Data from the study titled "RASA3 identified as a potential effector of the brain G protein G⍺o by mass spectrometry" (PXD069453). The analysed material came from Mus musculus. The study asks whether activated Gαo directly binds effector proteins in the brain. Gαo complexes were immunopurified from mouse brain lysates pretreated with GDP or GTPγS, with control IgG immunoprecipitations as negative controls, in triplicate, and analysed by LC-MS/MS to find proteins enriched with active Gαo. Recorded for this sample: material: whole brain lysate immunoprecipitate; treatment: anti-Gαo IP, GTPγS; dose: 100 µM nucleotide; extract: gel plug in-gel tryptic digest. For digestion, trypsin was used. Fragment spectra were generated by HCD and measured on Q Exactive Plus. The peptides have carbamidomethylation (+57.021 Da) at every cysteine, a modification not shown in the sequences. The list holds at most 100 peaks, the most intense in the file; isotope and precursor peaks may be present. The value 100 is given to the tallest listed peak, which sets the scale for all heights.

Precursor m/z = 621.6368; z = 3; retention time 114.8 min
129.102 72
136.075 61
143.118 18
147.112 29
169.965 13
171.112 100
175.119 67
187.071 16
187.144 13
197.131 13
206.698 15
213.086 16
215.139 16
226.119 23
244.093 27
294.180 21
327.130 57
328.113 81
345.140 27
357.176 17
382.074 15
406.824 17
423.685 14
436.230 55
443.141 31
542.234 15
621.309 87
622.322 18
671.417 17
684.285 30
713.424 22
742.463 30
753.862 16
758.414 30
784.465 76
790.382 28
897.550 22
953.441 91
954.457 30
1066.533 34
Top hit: IGADPDDILGSNHTYFK
How sure: strong
Modified residues: none
Formula: C83H123N21O28
Mass error: +2.1 ppm
Share of listed intensity explained: 46%
Bond coverage: 7 of 16
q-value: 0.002
Taxon: Mus musculus
Stretches of unproven order: I1-G2, A3-D4, P5-D7, G10-Y15
Assignments: 129.102 y1-H2O, 136.075 imm Y, 143.118 a2, 147.112 y1, 171.112 b2, 244.093 GAD internal, 294.180 y2, 328.113 DPD internal, 357.176 b4, 443.141 DPDD internal, 684.285 b7, 753.862 y13^2, 953.441 y8, 1066.533 y9